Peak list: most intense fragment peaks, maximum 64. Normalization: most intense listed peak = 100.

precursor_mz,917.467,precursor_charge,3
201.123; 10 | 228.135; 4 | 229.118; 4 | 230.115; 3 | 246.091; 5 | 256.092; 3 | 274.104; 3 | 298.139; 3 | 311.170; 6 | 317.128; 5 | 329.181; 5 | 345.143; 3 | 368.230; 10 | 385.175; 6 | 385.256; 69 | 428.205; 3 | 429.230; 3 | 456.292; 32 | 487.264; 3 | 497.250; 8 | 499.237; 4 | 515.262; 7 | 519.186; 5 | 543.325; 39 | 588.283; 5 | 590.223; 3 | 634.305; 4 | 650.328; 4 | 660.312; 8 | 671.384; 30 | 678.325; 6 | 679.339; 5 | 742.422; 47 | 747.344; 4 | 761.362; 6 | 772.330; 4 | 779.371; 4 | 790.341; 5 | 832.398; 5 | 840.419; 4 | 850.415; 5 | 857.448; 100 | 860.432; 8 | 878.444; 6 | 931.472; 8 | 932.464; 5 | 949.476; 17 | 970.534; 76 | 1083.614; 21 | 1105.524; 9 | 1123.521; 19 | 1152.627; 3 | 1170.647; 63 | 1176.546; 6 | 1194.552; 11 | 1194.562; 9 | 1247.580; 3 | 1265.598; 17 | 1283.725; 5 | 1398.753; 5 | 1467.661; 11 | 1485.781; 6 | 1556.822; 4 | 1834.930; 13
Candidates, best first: no peptide assigned
Observed mass: 2749.379 Da

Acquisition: The sample originates from Verticillium dahliae JR2. Mycelia grown 2 days in simulated xylem medium in light; GFP-trap pull-down; chloroform-methanol extraction; trypsin digestion with RapiGest; StageTip cleanup; LC-MS/MS on Q Exactive HF (HCD); MaxQuant/Perseus label-free analysis. The sample: strain: JR2; material: mycelium; medium: simulated xylem medium; time: 2 days; extract: GFP pull-down eluate. Proteins were subjected to digestion with trypsin. The peptides were measured on Q Exactive HF. Processing: isotope clusters collapsed and converted to charge 1; other peaks left as measured.